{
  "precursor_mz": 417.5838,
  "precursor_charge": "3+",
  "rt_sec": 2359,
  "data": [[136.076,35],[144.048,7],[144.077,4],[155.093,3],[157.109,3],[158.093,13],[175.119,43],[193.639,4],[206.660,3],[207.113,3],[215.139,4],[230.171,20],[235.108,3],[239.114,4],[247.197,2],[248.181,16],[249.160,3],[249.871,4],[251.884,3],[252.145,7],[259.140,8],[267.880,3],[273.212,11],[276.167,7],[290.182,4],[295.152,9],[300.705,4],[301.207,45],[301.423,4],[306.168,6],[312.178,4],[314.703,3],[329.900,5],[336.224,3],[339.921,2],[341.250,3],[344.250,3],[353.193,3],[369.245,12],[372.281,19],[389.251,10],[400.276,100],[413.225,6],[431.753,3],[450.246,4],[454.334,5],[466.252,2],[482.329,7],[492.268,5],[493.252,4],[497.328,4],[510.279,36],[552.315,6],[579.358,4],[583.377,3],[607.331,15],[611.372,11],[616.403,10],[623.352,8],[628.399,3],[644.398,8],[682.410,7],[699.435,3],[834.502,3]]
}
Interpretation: (tmt)-RLEAYLTR
Match confidence: probable, 90%
Formula: C53[13C]4H96N15[15N]O15
Calculated mass: 1249.7346 Da
Error: -4.0 ppm
Share of listed intensity explained: 33%
Bonds covered: 6 of 7
Species: Mus musculus
Peak labels: 175.119 -> y1 | 136.076 -> imm. Y | 230.171 -> tag ion | 158.093 -> y1-NH3 | 611.372 -> b3-NH3 | 389.251 -> y3 | 259.140 -> y2-NH3 | 623.352 -> y5 | 276.167 -> y2 | 482.329 -> b2-NH3 | 682.410 -> b4-NH3 | 552.315 -> y4 | 312.178 -> y5++ | 193.639 -> b1++ | 699.435 -> b4 | 431.753 -> b5++ | 628.399 -> b3 | 157.109 -> y1-H2O | 314.703 -> b3++
Likely also present: (tmt)-AVPFPPTHR/3 at m/z 417.58, with 400.276 -> b2 | 413.225 -> y3 | 497.328 -> b3 | 510.279 -> y4 | 607.331 -> y5 | 644.398 -> b4

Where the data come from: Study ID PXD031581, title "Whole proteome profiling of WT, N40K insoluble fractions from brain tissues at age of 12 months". Sample origin: Mus musculus. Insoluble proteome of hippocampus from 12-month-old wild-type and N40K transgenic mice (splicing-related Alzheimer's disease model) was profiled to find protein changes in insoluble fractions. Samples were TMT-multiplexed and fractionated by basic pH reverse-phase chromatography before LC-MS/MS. Experimental condition: run type: fraction series; material: hippocampus; time: 12 months of age; extract: RIPA-insoluble fraction (8 M urea, 2% SDS); tmt mix: wild type and N40K transgenic; fraction: 15. The peptides result from digestion with trypsin. The spectra come from Q Exactive HF, and fragmentation was by HCD.